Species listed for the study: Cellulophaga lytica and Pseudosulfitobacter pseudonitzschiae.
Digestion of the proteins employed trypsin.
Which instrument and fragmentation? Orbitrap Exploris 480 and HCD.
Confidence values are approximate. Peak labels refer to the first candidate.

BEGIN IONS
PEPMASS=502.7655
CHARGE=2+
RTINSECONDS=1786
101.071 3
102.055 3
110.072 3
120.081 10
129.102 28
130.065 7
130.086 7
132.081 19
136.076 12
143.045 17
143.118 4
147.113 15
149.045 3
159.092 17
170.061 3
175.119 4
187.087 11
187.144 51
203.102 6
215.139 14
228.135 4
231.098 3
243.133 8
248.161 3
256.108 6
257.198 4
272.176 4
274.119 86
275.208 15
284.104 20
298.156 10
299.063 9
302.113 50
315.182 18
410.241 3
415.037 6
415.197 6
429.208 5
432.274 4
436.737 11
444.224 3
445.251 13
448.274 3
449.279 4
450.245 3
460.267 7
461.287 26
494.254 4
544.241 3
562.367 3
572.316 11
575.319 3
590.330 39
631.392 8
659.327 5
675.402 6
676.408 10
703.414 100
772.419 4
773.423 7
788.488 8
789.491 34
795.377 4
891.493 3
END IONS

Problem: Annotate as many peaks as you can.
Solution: 102.055 = imm E, 129.102 = y1-H2O, 130.086 = y1-NH3, 147.113 = y1, 159.092 = imm W, 215.139 = internal LE-CO, 243.133 = internal LE, 257.198 = y2-H2O, 274.119 = a2, 275.208 = y2, 284.104 = b2-H2O, 302.113 = b2, 315.182 = internal WK, 415.197 = b3, 436.737 = y6-NH3^2, 444.224 = internal EWK, 445.251 = y6^2, 461.287 = y3, 494.254 = precursor-NH3^2, 544.241 = b4, 572.316 = y4-H2O, 590.330 = y4, 703.414 = y5

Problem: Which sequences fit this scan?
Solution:
- DWLEWKK, 99%

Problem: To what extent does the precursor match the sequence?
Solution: Calc. m/z 502.7636, error +3.7 ppm.

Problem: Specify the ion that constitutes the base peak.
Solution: At m/z 703.414: y5, corresponding to the last 5 residues (LEWKK), charge 1+.

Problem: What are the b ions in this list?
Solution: b2, b3 and b4.